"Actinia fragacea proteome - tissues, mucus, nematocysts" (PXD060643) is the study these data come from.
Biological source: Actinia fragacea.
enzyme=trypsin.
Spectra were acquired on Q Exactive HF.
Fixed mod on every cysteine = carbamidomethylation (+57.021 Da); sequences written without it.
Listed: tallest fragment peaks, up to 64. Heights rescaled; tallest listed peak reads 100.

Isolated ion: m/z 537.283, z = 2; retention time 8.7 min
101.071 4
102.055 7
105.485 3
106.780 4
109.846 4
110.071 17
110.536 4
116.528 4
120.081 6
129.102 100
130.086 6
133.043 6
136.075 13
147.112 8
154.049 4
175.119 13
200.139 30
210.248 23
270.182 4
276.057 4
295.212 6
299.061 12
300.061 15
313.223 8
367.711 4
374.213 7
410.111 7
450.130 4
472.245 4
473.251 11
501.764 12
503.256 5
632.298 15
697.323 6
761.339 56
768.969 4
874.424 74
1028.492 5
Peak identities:
101.071,immonium Q
102.055,immonium E
175.119,y1
200.139,b2
295.212,b3-H2O
313.223,b3
374.213,y3
501.764,y8++
503.256,y4
632.298,y5
761.339,y6
874.424,y7
Peptide: AKIEEEAQR (0.90)
Mods: none | Molecular formula: C44H76N14O17 | Theoretical neutral mass: 1072.5513 Da | Share of listed intensity explained: 46% | Cleavages seen: 7 of 8 | Observed mass: 1072.551 Da | Order not fixed by the main ion series: A7-Q8